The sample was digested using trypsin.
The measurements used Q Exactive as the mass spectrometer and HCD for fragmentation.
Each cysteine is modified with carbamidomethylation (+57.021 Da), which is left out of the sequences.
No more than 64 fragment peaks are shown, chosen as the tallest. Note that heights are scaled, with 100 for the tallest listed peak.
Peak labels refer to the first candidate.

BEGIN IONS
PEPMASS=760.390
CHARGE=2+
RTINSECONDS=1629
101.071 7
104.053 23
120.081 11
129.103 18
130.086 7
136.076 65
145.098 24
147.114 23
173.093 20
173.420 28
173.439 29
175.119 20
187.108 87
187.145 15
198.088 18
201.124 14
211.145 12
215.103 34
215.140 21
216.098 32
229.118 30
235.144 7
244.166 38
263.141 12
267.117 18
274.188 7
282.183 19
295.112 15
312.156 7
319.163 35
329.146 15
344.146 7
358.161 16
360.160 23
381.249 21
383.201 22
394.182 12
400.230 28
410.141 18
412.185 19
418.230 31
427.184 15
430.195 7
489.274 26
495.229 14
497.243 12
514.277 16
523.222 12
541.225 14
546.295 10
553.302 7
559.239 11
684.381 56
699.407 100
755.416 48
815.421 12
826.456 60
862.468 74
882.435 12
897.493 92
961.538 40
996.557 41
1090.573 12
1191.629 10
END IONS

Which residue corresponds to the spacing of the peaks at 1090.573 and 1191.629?
They sit 101.056 apart, and that matches threonine (T) (residue mass 101.048).

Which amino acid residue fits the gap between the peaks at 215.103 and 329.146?
Delta = 114.043; match: asparagine (N) (residue mass 114.043).

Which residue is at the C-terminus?
Lysine (K)

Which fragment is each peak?
147.114 [y1 +K]; 319.163 [y3 +GD]; 418.230 [y4 +V]; 489.274 [y5 +A]; 699.407 [y7 +PL]; 862.468 [y8 +Y]; 961.538 [y9 +V]; 1090.573 [y10 +E]; 1191.629 [y11 +T]; 215.103 [b2 +DV]; 329.146 [b3 +N]; 430.195 [b4 +T]; 559.239 [b5 +E]; 129.103 [y1-H2O]; 130.086 [y1-NH3]; 412.185 [b4-H2O]; 541.225 [b5-H2O]; 187.108 [a2]; 282.183 [int. PLA]; 381.249 [int. PLAV]; 553.302 [int. PLAVGD]; 136.076 [imm. Y]

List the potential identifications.
DVNTEVYPLAVGDK
ID confidence: 99%